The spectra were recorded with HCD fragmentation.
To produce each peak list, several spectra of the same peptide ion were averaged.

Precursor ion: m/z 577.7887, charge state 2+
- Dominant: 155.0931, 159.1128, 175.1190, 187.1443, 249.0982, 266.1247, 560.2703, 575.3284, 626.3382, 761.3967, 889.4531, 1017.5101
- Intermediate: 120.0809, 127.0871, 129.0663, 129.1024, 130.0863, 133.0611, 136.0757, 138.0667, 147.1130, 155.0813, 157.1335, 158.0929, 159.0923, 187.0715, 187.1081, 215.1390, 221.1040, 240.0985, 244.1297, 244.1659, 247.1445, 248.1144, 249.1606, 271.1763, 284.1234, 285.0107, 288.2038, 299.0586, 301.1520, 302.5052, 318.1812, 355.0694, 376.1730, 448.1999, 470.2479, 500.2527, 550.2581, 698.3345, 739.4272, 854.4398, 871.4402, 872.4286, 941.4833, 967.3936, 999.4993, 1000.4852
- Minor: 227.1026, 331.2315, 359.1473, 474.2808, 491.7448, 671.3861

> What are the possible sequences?
* HQQGETWLR, probability 0.99

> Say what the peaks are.
889.45 (y7), 175.12 (y1), 1017.51 (y8), 249.10 (b2-17), 266.12 (b2), 761.40 (y6), 575.33 (y4), 872.43 (y7-17), 500.25 (y8-18(2+)), 1000.49 (y8-17), 248.11 (b2-18), 871.44 (y7-18), 158.09 (y1-17), 999.50 (y8-18), 376.17 (b3-18), 159.09 (immonium W), 288.20 (y2), 271.18 (y2-17), 187.07 (int GE), 474.28 (y3)

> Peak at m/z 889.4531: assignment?
The ion observed at m/z 889.4531 is y7. It represents the last 7 residues (QGETWLR), charge 1+.

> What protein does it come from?
UDP-N-acetylmuramoylalanine--D-glutamate ligase (murD, P14900), residues 242 to 250.